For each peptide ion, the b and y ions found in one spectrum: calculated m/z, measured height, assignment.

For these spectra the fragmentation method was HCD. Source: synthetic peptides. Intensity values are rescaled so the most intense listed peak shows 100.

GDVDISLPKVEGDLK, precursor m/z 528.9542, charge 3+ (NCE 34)
147.113 [24.0] (y1)
173.056 [23.0] (b2)
260.197 [68.0] (y2)
272.124 [8.0] (b3)
375.224 [2.0] (y3)
387.151 [9.0] (b4)
394.729 [3.0] (y7++)
432.245 [11.0] (y4)
443.256 [53.0] (y8++)
499.798 [10.0] (y9++)
500.235 [2.0] (b5)
543.314 [23.0] (y10++)
561.288 [12.0] (y5)
599.856 [22.0] (y11++)
657.369 [49.0] (y12++)
660.356 [24.0] (y6)
706.903 [11.0] (y13++)
788.451 [10.0] (y7)
885.504 [100.0] (y8)
998.588 [8.0] (y9)
1085.620 [19.0] (y10)
1153.610 [4.0] (b11)

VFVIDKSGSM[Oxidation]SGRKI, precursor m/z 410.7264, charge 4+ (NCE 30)
132.102 [7.0] (y1)
247.144 [32.0] (b2)
260.197 [4.0] (y2)
346.213 [2.0] (b3)
354.197 [3.0] (y6++)
356.194 [1.0] (y10+++)
394.536 [4.0] (y11+++)
426.224 [6.0] (y8++)
432.231 [10.0] (y12+++)
465.254 [12.0] (y13+++)
469.740 [14.0] (y9++)
473.319 [6.0] (y4)
514.277 [3.0] (y14+++)
533.787 [38.0] (y10++)
560.352 [19.0] (y5)
591.301 [87.0] (y11++)
647.843 [100.0] (y12++)
697.377 [12.0] (y13++)
707.387 [3.0] (y6)
794.419 [2.0] (y7)
851.440 [9.0] (y8)
938.472 [19.0] (y9)
1066.567 [1.0] (y10)
1181.594 [1.0] (y11)

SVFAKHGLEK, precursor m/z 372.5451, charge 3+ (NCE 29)
147.113 [47.0] (y1)
187.108 [43.0] (b2)
276.155 [13.0] (y2)
292.164 [10.0] (y5++)
334.176 [3.0] (b3)
356.211 [27.0] (y6++)
389.239 [9.0] (y3)
391.730 [49.0] (y7++)
446.261 [57.0] (y4)
465.264 [100.0] (y8++)
514.798 [3.0] (y9++)
583.320 [96.0] (y5)
711.415 [46.0] (y6)
782.452 [44.0] (y7)

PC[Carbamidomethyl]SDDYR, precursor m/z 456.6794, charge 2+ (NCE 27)
175.119 [6.0] (y1)
258.091 [35.0] (b2)
338.182 [100.0] (y2)
345.123 [4.0] (b3)
408.153 [7.0] (y6++)
453.209 [8.0] (y3)
460.150 [5.0] (b4)
568.236 [6.0] (y4)
575.177 [44.0] (b5)
655.268 [71.0] (y5)
815.299 [89.0] (y6)

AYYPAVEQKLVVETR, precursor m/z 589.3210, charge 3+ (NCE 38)
175.119 [39.0] (y1)
235.108 [56.0] (b2)
276.167 [88.0] (y2)
405.209 [19.0] (y3)
422.766 [2.0] (y7++)
486.795 [4.0] (y8++)
504.278 [61.0] (y4)
551.317 [3.0] (y9++)
600.851 [14.0] (y10++)
603.346 [92.0] (y5)
636.370 [15.0] (y11++)
684.896 [50.0] (y12++)
716.430 [100.0] (y6)
766.428 [17.0] (y13++)
844.525 [63.0] (y7)
972.584 [53.0] (y8)
1101.626 [74.0] (y9)
1200.695 [19.0] (y10)
1271.732 [20.0] (y11)

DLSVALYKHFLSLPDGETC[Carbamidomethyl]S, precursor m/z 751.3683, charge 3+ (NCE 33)
106.050 [31.0] (y1)
229.118 [52.0] (b2)
266.081 [100.0] (y2)
316.150 [37.0] (b3)
367.128 [17.0] (y3)
445.753 [3.0] (b8++)
486.256 [19.0] (b5)
514.282 [5.0] (b9++)
587.816 [8.0] (b10++)
599.340 [7.0] (b6)
644.358 [5.0] (b11++)
687.874 [6.0] (b12++)
744.417 [13.0] (b13++)
762.403 [4.0] (b7)
765.272 [30.0] (y7)
850.456 [13.0] (b15++)
878.967 [11.0] (b16++)
890.498 [15.0] (b8)
943.488 [21.0] (b17++)
994.012 [7.0] (b18++)
1174.625 [9.0] (b10)
1487.826 [8.0] (b13)

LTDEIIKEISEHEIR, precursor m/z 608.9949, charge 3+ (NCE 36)
175.119 [53.0] (y1)
215.139 [73.0] (b2)
277.656 [17.0] (y4++)
288.203 [47.0] (y2)
330.166 [14.0] (b3)
417.246 [17.0] (y3)
459.209 [43.0] (b4)
554.305 [50.0] (y4)
570.804 [54.0] (y9++)
572.293 [5.0] (b5)
627.346 [35.0] (y10++)
683.347 [19.0] (y5)
683.888 [12.0] (y11++)
748.409 [13.0] (y12++)
770.379 [80.0] (y6)
805.923 [28.0] (y13++)
856.447 [26.0] (y14++)
883.463 [66.0] (y7)
1012.506 [100.0] (y8)
1140.601 [73.0] (y9)
1253.685 [28.0] (y10)

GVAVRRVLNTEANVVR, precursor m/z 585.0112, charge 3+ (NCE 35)
157.097 [23.1] (b2)
175.119 [76.9] (y1)
228.134 [15.4] (b3)
320.206 [15.4] (b6++)
483.304 [15.4] (b5)
487.299 [15.4] (y4)
558.336 [46.1] (y5)
598.349 [23.1] (b11++)
633.867 [15.4] (b12++)
635.865 [7.7] (y11++)
687.378 [23.1] (y6)
690.889 [100.0] (b13++)
740.423 [38.5] (b14++)
788.426 [15.4] (y7)
789.957 [23.1] (b15++)
798.968 [15.4] (y14++)
902.469 [15.4] (y8)

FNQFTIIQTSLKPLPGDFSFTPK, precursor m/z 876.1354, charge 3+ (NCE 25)
147.113 [2.0] (y1)
244.166 [10.0] (y2)
262.119 [32.0] (b2)
390.177 [31.0] (b3)
498.245 [7.0] (y9++)
537.246 [7.0] (b4)
603.314 [4.0] (y11++)
638.293 [6.0] (b5)
667.361 [7.0] (y12++)
723.903 [6.0] (y13++)
751.377 [5.0] (b6)
767.419 [4.0] (y14++)
817.943 [12.0] (y15++)
864.461 [14.0] (b7)
881.972 [25.0] (y16++)
938.514 [61.0] (y17++)
995.056 [32.0] (y18++)
995.483 [12.0] (y9)
1045.580 [100.0] (y19++)
1108.567 [5.0] (y10)
1119.115 [76.0] (y20++)
1183.144 [44.0] (y21++)
1205.620 [50.0] (y11)
1240.165 [5.0] (y22++)
1240.647 [6.0] (b22++)
1293.684 [4.0] (b11)
1333.715 [5.0] (y12)

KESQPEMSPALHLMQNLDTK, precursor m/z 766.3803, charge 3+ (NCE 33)
147.113 [39.0] (y1)
248.160 [100.0] (y2)
258.145 [14.0] (b2)
345.177 [10.0] (b3)
350.169 [3.0] (b6++)
363.187 [21.0] (y3)
473.235 [16.0] (b4)
476.271 [3.0] (y4)
550.282 [31.0] (y9++)
590.314 [17.0] (y5)
668.322 [27.0] (b12++)
690.869 [16.0] (y12++)
699.331 [13.0] (b6)
718.373 [14.0] (y6)
724.864 [15.0] (b13++)
734.385 [11.0] (y13++)
790.384 [4.0] (b14++)
799.905 [9.0] (y14++)
830.371 [12.0] (b7)
849.413 [55.0] (y7)
854.413 [11.0] (b15++)
864.426 [9.0] (y15++)
911.435 [9.0] (b16++)
912.953 [52.0] (y16++)
917.403 [17.0] (b8)
962.498 [48.0] (y8)
967.977 [4.0] (b17++)
1020.498 [8.0] (y18++)
1025.490 [16.0] (b18++)
1085.493 [24.0] (b10)
1099.556 [34.0] (y9)
1198.577 [40.0] (b11)
1212.641 [4.0] (y10)
1380.730 [16.0] (y12)